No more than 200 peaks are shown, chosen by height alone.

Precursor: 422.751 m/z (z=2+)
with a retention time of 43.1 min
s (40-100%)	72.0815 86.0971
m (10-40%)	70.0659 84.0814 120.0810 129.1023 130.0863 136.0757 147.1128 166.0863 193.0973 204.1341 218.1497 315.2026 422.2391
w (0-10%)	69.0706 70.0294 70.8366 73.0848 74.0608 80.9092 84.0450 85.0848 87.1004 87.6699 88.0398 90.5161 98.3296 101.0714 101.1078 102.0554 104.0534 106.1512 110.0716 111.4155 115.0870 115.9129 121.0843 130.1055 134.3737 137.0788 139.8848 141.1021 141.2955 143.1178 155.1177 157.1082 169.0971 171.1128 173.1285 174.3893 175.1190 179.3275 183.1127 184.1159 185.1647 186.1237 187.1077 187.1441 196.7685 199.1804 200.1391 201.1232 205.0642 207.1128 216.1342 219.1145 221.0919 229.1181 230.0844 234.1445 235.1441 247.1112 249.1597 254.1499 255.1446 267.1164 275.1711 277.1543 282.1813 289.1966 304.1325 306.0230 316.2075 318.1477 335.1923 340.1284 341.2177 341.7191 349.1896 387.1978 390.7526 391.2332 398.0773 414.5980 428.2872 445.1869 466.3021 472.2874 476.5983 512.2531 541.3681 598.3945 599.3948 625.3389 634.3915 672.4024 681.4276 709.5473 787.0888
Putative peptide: VM(ox)GLLPAK (confidence 99%)
Theoretical neutral mass: 843.4888 Da
Order not shown by the fragments: V1-M2
Fragment ions:
72.0815 immonium V
86.0971 immonium L/I
315.2026 y3
84.0814 immonium K-NH3
147.1128 y1
129.1023 y1-H2O
70.0659 immonium P
218.1497 y2
130.0863 y1-NH3
183.1127 b2-CH4SO
598.3945 y6
143.1178 int. GL-CO
171.1128 int. GL
201.1232 y2-NH3
390.7526 precursor-CH4SO^2
247.1112 b2
318.1477 int. M(ox)GL
73.0848 immonium V iso1
428.2872 y4
219.1145 a2
599.3948 y6 iso1
681.4276 y7-CH4SO
169.0971 int. PA
282.1813 int. LPA
101.1078 immonium K
200.1391 y2-H2O
104.0534 immonium M
141.1021 int. PA-CO
87.1004 immonium L/I iso1
205.0642 int. M(ox)G
304.1325 b3
184.1159 b2-CH4SO iso1
130.1055 y1-H2O iso1
634.3915 b7-CH4SO
541.3681 y5
316.2075 y3 iso1
466.3021 b5-CH4SO
85.0848 immonium K-NH3 iso1

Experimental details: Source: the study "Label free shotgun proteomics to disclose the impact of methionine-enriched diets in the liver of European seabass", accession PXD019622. The origin of the sample is Dicentrarchus labrax. The sample: material: liver; time: 85 days of feeding. The proteins underwent trypsin digestion. Run on Q Exactive.